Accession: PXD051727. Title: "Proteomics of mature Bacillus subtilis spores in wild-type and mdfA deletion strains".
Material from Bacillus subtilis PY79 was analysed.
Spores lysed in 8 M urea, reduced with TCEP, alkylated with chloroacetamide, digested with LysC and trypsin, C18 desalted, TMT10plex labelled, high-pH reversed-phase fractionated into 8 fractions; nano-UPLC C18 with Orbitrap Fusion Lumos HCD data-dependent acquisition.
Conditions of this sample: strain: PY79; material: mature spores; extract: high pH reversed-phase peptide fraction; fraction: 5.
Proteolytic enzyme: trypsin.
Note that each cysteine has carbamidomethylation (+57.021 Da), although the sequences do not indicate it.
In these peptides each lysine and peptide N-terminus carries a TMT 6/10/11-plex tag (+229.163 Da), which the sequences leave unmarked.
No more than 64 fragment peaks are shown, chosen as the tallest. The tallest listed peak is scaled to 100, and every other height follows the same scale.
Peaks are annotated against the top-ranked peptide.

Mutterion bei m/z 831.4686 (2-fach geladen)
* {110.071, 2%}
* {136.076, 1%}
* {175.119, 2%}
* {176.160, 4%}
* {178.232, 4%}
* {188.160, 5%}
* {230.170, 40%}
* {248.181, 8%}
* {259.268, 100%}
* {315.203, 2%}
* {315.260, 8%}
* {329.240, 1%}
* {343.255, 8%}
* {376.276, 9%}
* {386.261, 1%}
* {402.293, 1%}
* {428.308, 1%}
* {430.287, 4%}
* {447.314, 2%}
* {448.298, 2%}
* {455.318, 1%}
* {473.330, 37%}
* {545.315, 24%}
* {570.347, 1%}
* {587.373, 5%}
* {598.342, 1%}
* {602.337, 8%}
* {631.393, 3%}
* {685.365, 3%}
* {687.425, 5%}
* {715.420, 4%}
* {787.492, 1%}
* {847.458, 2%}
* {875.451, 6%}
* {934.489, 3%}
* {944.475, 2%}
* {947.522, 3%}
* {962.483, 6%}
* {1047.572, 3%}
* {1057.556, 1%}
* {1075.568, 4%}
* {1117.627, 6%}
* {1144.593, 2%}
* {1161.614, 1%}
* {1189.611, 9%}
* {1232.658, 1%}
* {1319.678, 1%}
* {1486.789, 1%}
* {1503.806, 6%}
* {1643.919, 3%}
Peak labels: 376.276 [y1], 473.330 [y2], 587.373 [y3], 787.492 [y5], 947.522 [y6], 1117.627 [y8], 1232.658 [y9], 1319.678 [y10], 343.255 [b1], 430.287 [b2], 545.315 [b3], 602.337 [b4], 715.420 [b5], 875.451 [b6], 962.483 [b7], 1075.568 [b8], 1189.611 [b9], 455.318 [y2-H2O], 570.347 [y3-NH3], 944.475 [b7-H2O], 1057.556 [b8-H2O], 315.260 [a1], 402.293 [a2], 687.425 [a5], 847.458 [a6], 934.489 [a7], 1047.572 [a8], 1161.614 [a9], 230.170 [tag ion]
Interpretation: LSN[Deamidated]GICSLNPK
Estimated confidence: very high, 99%
Modified residues: deamidation on N3 | Theoretical neutral mass: 1660.9224 Da | Precursor mass error: +0.2 ppm | Share of listed intensity explained: 57% | Bond coverage: 10 of 10 | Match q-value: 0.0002 | Order taken from the database: none